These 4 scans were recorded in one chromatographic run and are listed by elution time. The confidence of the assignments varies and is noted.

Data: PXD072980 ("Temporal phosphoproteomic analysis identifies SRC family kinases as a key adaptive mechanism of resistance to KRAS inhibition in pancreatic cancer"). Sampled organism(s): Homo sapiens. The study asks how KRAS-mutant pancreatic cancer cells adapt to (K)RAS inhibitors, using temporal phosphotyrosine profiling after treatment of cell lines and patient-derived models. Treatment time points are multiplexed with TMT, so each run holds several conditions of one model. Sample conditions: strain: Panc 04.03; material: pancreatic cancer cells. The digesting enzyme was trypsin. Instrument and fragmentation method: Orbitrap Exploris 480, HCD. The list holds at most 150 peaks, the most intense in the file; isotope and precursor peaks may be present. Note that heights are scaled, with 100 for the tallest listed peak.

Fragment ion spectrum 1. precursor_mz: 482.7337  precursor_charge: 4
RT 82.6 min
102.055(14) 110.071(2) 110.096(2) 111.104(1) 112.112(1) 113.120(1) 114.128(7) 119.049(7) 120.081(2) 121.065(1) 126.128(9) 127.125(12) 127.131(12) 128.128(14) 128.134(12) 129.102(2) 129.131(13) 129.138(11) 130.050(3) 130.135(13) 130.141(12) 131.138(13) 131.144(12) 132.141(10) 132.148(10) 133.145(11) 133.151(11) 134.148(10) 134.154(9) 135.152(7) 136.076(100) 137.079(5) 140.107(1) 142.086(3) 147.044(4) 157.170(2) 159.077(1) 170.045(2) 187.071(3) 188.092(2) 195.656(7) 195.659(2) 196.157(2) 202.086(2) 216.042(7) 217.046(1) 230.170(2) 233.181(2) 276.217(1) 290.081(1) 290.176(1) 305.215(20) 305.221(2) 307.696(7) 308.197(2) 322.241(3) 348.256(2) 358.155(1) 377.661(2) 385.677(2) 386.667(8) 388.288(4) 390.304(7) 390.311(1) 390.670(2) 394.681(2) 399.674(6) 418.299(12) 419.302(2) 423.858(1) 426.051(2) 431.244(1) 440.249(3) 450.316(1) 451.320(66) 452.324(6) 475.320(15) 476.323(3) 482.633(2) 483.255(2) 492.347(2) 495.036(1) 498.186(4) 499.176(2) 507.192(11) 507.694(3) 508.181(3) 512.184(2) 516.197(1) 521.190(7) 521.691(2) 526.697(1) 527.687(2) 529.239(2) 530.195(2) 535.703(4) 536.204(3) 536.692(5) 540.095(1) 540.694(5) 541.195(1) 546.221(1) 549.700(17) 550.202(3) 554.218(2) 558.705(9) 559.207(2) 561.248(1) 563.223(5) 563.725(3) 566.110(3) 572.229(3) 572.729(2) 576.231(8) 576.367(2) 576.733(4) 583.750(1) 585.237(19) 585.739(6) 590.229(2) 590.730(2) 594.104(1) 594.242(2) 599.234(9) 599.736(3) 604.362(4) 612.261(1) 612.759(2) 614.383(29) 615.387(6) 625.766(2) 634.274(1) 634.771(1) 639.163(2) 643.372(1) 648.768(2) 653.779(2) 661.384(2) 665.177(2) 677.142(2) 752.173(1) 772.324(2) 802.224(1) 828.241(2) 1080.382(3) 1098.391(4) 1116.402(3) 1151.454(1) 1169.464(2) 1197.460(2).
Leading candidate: [TMTpro]-LGEGS[Phospho]Y[Phospho]GSVYK[TMTpro] (fair, 65%); [TMTpro]-LGEGSY[Phospho]GS[Phospho]VYK[TMTpro] (speculative, 30%)
Peak annotations for the leading candidate:
451.320 → y1
614.383 → y2
307.696 → y2^2
634.274 → y7^2
418.299 → b1
475.320 → b2
604.362 → b3
661.384 → b4
653.779 → y8-H2O^2
643.372 → b4-H2O
1197.460 → b8-H2O
390.304 → a1
576.367 → a3
159.077 → int. GE-CO
187.071 → int. GE
102.055 → immonium E
136.076 → immonium Y
216.042 → immonium Y(ph)
305.215 → tag ion
126.128 → reporter
127.125 → reporter
127.131 → reporter
128.128 → reporter
128.134 → reporter
129.131 → reporter
129.138 → reporter
130.135 → reporter
130.141 → reporter
131.138 → reporter
131.144 → reporter
132.141 → reporter
132.148 → reporter
133.145 → reporter
133.151 → reporter
134.148 → reporter
134.154 → reporter
135.152 → reporter
137.079 → immonium Y iso1
217.046 → immonium Y(ph) iso1
308.197 → y2^2 iso1
419.302 → b1 iso1
452.324 → y1 iso1
476.323 → b2 iso1
615.387 → y2 iso1
634.771 → y7^2 iso1

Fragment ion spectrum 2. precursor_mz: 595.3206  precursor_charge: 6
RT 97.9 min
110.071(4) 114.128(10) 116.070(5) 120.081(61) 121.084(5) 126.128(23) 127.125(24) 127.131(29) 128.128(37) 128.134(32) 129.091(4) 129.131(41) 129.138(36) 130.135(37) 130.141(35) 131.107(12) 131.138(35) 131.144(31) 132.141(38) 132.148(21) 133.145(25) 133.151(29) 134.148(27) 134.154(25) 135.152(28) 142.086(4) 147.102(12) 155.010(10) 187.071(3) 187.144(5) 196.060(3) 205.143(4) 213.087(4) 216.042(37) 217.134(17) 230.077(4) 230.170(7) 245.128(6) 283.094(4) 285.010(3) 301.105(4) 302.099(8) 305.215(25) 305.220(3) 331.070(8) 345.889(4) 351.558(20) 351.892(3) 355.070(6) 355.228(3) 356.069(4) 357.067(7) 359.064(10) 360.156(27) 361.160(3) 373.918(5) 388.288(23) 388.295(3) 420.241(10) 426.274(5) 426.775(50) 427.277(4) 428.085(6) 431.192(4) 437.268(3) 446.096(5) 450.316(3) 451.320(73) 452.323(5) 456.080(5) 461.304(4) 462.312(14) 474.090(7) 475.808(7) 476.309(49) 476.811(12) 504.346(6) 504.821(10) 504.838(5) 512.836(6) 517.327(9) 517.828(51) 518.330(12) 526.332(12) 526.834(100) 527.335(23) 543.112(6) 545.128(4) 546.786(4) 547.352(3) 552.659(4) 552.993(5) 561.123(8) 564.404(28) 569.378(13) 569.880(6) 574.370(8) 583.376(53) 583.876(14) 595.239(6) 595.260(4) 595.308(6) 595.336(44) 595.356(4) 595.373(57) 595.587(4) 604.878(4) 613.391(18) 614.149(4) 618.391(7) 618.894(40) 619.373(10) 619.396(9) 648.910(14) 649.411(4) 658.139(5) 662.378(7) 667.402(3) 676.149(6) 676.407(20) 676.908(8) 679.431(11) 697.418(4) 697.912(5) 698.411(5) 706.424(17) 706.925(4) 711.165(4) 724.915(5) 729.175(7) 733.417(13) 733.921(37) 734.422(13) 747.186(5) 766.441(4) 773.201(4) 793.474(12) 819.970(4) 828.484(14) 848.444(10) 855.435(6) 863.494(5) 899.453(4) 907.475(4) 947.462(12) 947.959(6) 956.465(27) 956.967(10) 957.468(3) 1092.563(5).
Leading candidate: [TMTpro]-DK[TMTpro]VTIADDY[Phospho]SDPFDAK[TMTpro]NDLK[TMTpro] (firm, 99%)
Molecular formula: C131[13C]28H253N28[15N]8O52P
Cleavages seen: 17 of 19
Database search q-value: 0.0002
Peak annotations:
451.320 → y1
564.404 → y2
679.431 → y3
793.474 → y4
613.391 → y5^2
648.910 → y6^2
706.424 → y7^2
828.484 → y9^2
552.659 → y9^3
420.241 → b1
426.775 → b2^2
476.309 → b3^2
526.834 → b4^2
583.376 → b5^2
618.894 → b6^2
676.407 → b7^2
733.921 → b8^2
855.435 → b9^2
956.465 → b11^2
604.878 → y5-NH3^2
697.418 → y7-H2O^2
697.912 → y7-NH3^2
819.970 → y9-NH3^2
517.828 → b4-H2O^2
574.370 → b5-H2O^2
667.402 → b7-H2O^2
724.915 → b8-H2O^2
947.462 → b11-H2O^2
187.071 → int. AD
213.087 → int. DP
217.134 → int. PF-CO
230.077 → int. ND
245.128 → int. PF
302.099 → int. ADD
331.070 → int. Y[Phospho]S
359.064 → int. DY[Phospho]
360.156 → int. DPF
428.085 → int. DY[Phospho]S-H2O
431.192 → int. PFDA
446.096 → int. DY[Phospho]S
474.090 → int. DDY[Phospho]
504.346 → int. AK[TMTpro]
545.128 → int. ADDY[Phospho]
547.352 → int. K[TMTpro]N
561.123 → int. DDY[Phospho]S
618.391 → int. AK[TMTpro]N
619.373 → int. DAK[TMTpro]
662.378 → int. K[TMTpro]ND
733.417 → int. DAK[TMTpro]N
766.441 → int. FDAK[TMTpro]
863.494 → int. PFDAK[TMTpro]
120.081 → immonium F
216.042 → immonium Y(ph)
305.215 → tag ion
126.128 → reporter
127.125 → reporter
127.131 → reporter
128.128 → reporter
128.134 → reporter
129.131 → reporter
129.138 → reporter
130.135 → reporter
130.141 → reporter
131.138 → reporter
131.144 → reporter
132.141 → reporter
132.148 → reporter
133.145 → reporter
133.151 → reporter
134.148 → reporter
134.154 → reporter
135.152 → reporter
121.084 → immonium F iso1
361.160 → int. DPF iso1
427.277 → b2^2 iso1
452.323 → y1 iso1
476.811 → b3^2 iso1
518.330 → b4-H2O^2 iso1
527.335 → b4^2 iso1
552.993 → y9^3 iso1
583.876 → b5^2 iso1
619.396 → b6^2 iso1
649.411 → y6^2 iso1
676.908 → b7^2 iso1
698.411 → y7-NH3^2 iso1
706.925 → y7^2 iso1
734.422 → b8^2 iso1
947.959 → b11-H2O^2 iso1
956.967 → b11^2 iso1
957.468 → b11^2 iso2

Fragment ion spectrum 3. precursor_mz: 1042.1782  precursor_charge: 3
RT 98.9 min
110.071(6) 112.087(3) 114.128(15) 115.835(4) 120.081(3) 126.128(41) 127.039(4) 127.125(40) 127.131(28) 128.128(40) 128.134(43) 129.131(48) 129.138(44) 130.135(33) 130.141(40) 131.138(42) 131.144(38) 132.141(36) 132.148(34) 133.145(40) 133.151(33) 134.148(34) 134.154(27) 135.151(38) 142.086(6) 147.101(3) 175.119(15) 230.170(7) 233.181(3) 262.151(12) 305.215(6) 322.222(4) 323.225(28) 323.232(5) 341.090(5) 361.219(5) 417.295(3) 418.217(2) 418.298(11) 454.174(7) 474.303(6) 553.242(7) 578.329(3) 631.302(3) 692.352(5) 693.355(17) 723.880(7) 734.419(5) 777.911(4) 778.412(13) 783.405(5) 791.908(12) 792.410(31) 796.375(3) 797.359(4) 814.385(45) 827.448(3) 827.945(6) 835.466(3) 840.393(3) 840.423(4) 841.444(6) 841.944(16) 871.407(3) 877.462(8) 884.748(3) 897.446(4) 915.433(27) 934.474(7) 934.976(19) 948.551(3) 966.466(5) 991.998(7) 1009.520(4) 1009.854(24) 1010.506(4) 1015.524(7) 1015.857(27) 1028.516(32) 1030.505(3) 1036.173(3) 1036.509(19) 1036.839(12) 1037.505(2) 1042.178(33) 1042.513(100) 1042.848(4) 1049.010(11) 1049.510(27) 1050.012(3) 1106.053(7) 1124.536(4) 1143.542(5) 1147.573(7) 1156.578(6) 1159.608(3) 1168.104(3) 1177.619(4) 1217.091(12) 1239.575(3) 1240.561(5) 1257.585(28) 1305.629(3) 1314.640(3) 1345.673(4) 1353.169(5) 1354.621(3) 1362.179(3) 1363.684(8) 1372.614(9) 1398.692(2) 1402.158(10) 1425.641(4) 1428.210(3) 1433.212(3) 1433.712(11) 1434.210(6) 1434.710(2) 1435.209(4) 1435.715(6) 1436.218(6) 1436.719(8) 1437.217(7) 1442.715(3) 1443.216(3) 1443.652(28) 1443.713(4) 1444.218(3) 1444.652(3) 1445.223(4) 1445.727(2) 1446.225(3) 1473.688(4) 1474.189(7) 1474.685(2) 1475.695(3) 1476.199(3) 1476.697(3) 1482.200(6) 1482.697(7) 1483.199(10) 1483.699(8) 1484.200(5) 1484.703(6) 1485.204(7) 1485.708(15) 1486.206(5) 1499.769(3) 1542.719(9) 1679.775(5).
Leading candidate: [TMTpro]-DFSPK[TMTpro]NVIY[Phospho]DDSSQYLIM[Oxidation]ER (good, 85%); [TMTpro]-DFS[Phospho]PK[TMTpro]NVIYDDSSQYLIM[Oxidation]ER (speculative, 5%)
Molecular formula: C123[13C]14H213N28[15N]4O46PS
Cleavages seen: 6 of 19
Peak annotations for the leading candidate:
175.119 → y1
840.423 → y6
1257.585 → y10
1372.614 → y11
1353.169 → y19^2
934.474 → b10^2
991.998 → b11^2
1475.695 → b19^2
1124.536 → y9-H2O
1239.575 → y10-H2O
1240.561 → y10-NH3
1354.621 → y11-H2O
1402.158 → b18-H2O^2
1009.520 → precursor-H3PO4^3
1036.173 → precursor-H2O^3
1036.509 → precursor-NH3^3
1042.178 → precursor^3
112.087 → immonium R-NH3
120.081 → immonium F
305.215 → tag ion
126.128 → reporter
127.125 → reporter
127.131 → reporter
128.128 → reporter
128.134 → reporter
129.131 → reporter
129.138 → reporter
130.135 → reporter
130.141 → reporter
131.138 → reporter
131.144 → reporter
132.141 → reporter
132.148 → reporter
133.145 → reporter
133.151 → reporter
134.148 → reporter
134.154 → reporter
135.151 → reporter
1036.839 → precursor-NH3^3 iso1
1042.513 → precursor^3 iso1
1042.848 → precursor^3 iso2
1476.199 → b19^2 iso1
1476.697 → b19^2 iso2

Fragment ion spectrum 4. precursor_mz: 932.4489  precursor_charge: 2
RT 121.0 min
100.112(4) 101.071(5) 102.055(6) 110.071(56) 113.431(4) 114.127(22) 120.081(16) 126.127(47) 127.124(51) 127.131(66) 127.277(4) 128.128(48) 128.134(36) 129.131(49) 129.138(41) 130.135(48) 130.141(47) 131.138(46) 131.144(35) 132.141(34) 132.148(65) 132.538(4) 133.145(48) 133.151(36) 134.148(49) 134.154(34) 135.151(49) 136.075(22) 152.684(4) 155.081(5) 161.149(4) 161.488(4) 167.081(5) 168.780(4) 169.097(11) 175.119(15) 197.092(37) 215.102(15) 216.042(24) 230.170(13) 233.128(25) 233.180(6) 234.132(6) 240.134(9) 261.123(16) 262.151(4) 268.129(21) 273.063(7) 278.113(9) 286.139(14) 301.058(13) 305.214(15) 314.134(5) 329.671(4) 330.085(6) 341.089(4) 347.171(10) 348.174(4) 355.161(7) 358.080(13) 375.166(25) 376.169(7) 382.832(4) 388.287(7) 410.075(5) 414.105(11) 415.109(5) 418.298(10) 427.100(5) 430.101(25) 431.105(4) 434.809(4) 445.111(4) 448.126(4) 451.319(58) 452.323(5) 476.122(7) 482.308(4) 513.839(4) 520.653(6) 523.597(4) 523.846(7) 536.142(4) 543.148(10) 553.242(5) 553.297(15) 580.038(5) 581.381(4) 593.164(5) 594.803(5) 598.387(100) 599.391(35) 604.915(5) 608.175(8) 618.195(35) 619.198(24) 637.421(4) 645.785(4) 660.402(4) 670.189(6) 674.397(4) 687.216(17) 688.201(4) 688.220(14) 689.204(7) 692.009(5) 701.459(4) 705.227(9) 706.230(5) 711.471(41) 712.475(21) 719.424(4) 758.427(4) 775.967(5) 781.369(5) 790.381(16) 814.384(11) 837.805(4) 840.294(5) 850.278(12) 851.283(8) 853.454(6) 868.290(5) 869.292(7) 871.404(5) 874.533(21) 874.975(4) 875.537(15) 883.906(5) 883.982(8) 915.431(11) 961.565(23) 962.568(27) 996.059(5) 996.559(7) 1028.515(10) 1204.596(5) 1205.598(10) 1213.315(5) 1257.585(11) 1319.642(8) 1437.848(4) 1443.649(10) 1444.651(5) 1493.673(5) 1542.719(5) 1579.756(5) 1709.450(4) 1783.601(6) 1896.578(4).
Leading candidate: [Acetyl]-ATAPYNY[Phospho]SYIFK[TMTpro] (good, 90%); [Acetyl]-ATAPY[Phospho]NYSYIFK[TMTpro] (speculative, 5%)
Molecular formula: C80[13C]7H124N15[15N]2O26P
Cleavages seen: 8 of 11
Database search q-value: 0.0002
Peak annotations for the leading candidate:
451.319 → y1
598.387 → y2
711.471 → y3
874.533 → y4
961.565 → y5
1204.596 → y6
215.102 → b2
286.139 → b3
781.369 → y9-NH3^2
197.092 → b2-H2O
268.129 → b3-H2O
375.166 → int. PYN
427.100 → int. NY[Phospho]S-H2O
445.111 → int. NY[Phospho]S
608.175 → int. YNY[Phospho]S
618.195 → int. PYNY[Phospho]
705.227 → int. PYNY[Phospho]S
868.290 → int. PYNY[Phospho]SY
120.081 → immonium F
136.075 → immonium Y
216.042 → immonium Y(ph)
305.214 → tag ion
126.127 → reporter
127.124 → reporter
127.131 → reporter
128.128 → reporter
128.134 → reporter
129.131 → reporter
129.138 → reporter
130.135 → reporter
130.141 → reporter
131.138 → reporter
131.144 → reporter
132.141 → reporter
132.148 → reporter
133.145 → reporter
133.151 → reporter
134.148 → reporter
134.154 → reporter
135.151 → reporter
376.169 → int. PYN iso1
452.323 → y1 iso1
599.391 → y2 iso1
619.198 → int. PYNY[Phospho] iso1
706.230 → int. PYNY[Phospho]S iso1
712.475 → y3 iso1
875.537 → y4 iso1
962.568 → y5 iso1